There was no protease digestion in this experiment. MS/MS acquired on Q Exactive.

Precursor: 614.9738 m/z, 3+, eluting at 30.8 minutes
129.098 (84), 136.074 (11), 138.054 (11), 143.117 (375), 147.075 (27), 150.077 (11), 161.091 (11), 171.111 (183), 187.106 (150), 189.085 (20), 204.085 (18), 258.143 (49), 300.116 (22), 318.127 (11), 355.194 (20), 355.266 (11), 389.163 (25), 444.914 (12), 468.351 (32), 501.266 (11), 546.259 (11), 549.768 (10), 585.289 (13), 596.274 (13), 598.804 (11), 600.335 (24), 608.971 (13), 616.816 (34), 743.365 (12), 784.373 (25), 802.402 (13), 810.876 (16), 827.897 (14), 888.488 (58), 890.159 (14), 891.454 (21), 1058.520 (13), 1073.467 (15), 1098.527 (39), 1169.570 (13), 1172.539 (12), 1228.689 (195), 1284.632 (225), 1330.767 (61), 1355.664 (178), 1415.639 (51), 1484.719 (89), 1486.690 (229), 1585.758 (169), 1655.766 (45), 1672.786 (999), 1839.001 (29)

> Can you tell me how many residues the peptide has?
The peptide has 18 residues.

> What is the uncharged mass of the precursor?
1841.900 Da, found by subtracting 1.00728 from the m/z and multiplying the difference by 3.

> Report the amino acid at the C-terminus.
The residue is alanine (A).

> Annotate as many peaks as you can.
143.12: a2 | 161.09: internal ST-CO | 171.11: b2 | 187.11: y2 | 189.09: internal ST | 258.14: b3 | 300.12: internal STE-H2O | 318.13: internal STE | 355.19: internal PEK | 389.16: internal STEA | 501.27: y5 | 585.29: y11-H2O^2 | 600.34: y6 | 608.97: precursor-H2O^3 | 784.37: y8-H2O | 827.90: y16-H2O^2 | 1169.57: y11-H2O | 1284.63: y12 | 1355.66: y13 | 1484.72: y14 | 1585.76: b15 | 1655.77: y16-NH3 | 1672.79: y16

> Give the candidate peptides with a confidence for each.
1. AVSTEAPEKQSDVKDAPA, 99%

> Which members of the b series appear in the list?
b2, b3 and b15.